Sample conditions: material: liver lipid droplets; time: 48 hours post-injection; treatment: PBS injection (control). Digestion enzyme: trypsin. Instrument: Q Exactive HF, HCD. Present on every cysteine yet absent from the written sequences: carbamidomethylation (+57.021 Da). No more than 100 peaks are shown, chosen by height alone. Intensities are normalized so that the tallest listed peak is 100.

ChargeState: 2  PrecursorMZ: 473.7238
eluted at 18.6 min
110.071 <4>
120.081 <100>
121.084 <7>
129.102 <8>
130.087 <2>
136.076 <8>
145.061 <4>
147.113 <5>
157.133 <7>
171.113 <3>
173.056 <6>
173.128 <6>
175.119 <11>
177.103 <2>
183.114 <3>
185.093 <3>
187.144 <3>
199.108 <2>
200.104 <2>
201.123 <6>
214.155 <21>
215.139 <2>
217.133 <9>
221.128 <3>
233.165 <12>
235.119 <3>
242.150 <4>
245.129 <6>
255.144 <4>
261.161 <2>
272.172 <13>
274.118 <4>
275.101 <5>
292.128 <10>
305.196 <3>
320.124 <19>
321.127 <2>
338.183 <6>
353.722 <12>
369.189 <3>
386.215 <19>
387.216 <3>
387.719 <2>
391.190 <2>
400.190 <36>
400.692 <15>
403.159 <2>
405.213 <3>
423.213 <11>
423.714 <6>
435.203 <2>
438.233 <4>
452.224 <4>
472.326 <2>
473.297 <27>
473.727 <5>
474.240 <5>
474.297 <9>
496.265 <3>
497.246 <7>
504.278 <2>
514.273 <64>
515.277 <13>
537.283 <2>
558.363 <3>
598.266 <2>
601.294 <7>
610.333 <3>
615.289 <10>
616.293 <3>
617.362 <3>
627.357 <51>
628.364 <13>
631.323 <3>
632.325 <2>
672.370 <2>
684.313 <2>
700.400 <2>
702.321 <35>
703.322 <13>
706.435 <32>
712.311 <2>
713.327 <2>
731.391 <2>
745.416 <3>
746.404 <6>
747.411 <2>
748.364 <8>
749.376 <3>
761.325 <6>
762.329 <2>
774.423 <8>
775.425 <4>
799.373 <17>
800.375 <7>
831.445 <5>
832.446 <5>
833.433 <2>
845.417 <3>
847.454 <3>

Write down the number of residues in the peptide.
7 residues in total.

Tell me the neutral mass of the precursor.
945.433 Da, which is the difference m/z − 1.00728 multiplied by 2.

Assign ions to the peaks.
ion	m/z
y1	175.119
y2	338.183
y3	452.224
y4	615.289
y5	702.321
y6	799.373
y6²⁺	400.190
b2	245.129
y3-NH3	435.203
y4-NH3	598.266
y5-H2O	684.313
y6-H2O²⁺	391.190
a2	217.133
p²⁺	473.727
immonium F	120.081
immonium Y	136.076
immonium F+i	121.084
y6²⁺+i	400.692
y4+i	616.293
y5+i	703.322
y6+i	800.375

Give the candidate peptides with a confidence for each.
{"FPSYNYR": "secure"}
Likely interfering peptide: VTELLTDR [z=2] - b2 201.123, y4 504.278, y5 617.362, y6 746.404, y7 847.454